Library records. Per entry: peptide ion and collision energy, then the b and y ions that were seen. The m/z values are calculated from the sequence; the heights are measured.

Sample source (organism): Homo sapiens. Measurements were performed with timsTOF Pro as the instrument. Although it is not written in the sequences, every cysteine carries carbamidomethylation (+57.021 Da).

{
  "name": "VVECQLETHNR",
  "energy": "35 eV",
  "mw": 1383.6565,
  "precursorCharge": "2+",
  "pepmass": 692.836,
  "peaks": [[328.187, 789, "b3"], [426.221, 988, "y3"], [616.276, 799, "b5"], [656.311, 999, "y5"], [769.395, 904, "y6"], [897.454, 820, "y7"], [959.450, 683, "b8"], [1057.484, 389, "y8"], [1186.527, 526, "y9"], [1285.595, 620, "y10"]]
}

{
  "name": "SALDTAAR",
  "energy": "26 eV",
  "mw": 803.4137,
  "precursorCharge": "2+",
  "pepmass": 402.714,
  "peaks": [[418.241, 978, "y4"], [533.268, 832, "y5"], [559.272, 259, "b6"], [646.352, 999, "y6"], [717.389, 281, "y7"]]
}

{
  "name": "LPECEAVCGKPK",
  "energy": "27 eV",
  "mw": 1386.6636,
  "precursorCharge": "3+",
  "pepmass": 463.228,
  "peaks": [[244.166, 230, "y2"], [340.187, 173, "b3"], [372.261, 184, "y3"], [429.282, 278, "y4"], [500.217, 374, "b4"], [524.749, 258, "y9 2+"], [589.313, 389, "y5"], [629.260, 645, "b5"], [637.797, 437, "y11 2+"], [688.381, 999, "y6"], [700.297, 564, "b6"], [759.418, 234, "y7"], [799.365, 188, "b7"], [888.461, 129, "y8"], [1048.491, 173, "y9"], [1177.534, 175, "y10"]]
}

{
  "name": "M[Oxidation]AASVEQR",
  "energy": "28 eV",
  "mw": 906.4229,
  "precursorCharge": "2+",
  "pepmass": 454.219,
  "peaks": [[290.117, 637, "b3"], [531.289, 508, "y4"], [618.321, 935, "y5"], [689.358, 999, "y6"], [760.395, 280, "y7"]]
}

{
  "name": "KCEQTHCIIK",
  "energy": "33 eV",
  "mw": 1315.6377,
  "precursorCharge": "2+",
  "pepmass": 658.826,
  "peaks": [[289.133, 311, "b2"], [373.281, 316, "y3"], [418.175, 363, "b3"], [533.312, 999, "y4"], [546.234, 236, "b4"], [647.282, 349, "b5"], [670.370, 292, "y5"], [771.418, 645, "y6"], [784.341, 589, "b6"], [899.477, 853, "y7"], [944.371, 141, "b7"], [1028.519, 236, "y8"], [1057.455, 462, "b8"], [1170.539, 396, "b9"], [1188.550, 382, "y9"]]
}

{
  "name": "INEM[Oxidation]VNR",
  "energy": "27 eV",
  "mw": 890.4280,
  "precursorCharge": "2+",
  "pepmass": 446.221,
  "peaks": [[289.162, 801, "y2"], [388.230, 962, "y3"], [535.266, 728, "y4"], [664.308, 999, "y5"], [778.351, 814, "y6"]]
}

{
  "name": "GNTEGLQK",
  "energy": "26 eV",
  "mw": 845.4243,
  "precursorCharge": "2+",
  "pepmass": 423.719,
  "peaks": [[273.119, 999, "b3"], [388.255, 421, "y3"], [445.277, 720, "y4"], [574.320, 299, "y5"], [675.367, 614, "y6"], [700.326, 315, "b7"], [789.410, 334, "y7"]]
}

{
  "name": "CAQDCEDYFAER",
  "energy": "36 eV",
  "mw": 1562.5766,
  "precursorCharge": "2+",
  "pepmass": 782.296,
  "peaks": [[232.075, 452, "b2"], [304.162, 514, "y2"], [360.134, 294, "b3"], [375.199, 282, "y3"], [475.161, 448, "b4"], [522.267, 705, "y4"], [635.191, 174, "b5"], [685.330, 559, "y5"], [764.234, 278, "b6"], [800.357, 999, "y6"], [879.261, 228, "b7"], [929.400, 340, "y7"], [1042.324, 211, "b8"], [1089.431, 547, "y8"], [1204.458, 257, "y9"], [1332.516, 290, "y10"]]
}

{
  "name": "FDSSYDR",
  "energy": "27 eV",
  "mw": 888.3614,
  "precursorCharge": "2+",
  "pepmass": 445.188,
  "peaks": [[263.103, 299, "b2"], [453.209, 305, "y3"], [540.241, 251, "y4"], [627.273, 319, "y5"], [742.300, 999, "y6"]]
}

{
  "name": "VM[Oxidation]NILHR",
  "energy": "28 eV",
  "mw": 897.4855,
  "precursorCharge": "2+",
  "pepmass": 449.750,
  "peaks": [[247.111, 485, "b2"], [312.178, 365, "y2"], [361.154, 365, "b3"], [425.262, 323, "y3"], [538.346, 531, "y4"], [652.389, 999, "y5"], [724.381, 518, "b6"], [799.424, 419, "y6"]]
}

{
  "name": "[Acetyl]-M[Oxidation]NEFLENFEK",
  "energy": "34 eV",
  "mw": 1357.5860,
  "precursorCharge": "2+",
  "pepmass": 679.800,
  "peaks": [[537.267, 805, "y4"], [666.309, 999, "y5"], [779.393, 362, "y6"], [926.462, 339, "y7"], [1055.504, 466, "y8"]]
}

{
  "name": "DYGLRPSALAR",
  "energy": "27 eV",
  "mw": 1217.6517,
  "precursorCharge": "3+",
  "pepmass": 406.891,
  "peaks": [[246.156, 25, "y2"], [307.685, 382, "y6 2+"], [359.240, 224, "y3"], [430.277, 201, "y4"], [442.277, 410, "y8 2+"], [470.788, 999, "y9 2+"], [517.309, 286, "y5"], [552.320, 224, "y10 2+"], [614.362, 639, "y6"]]
}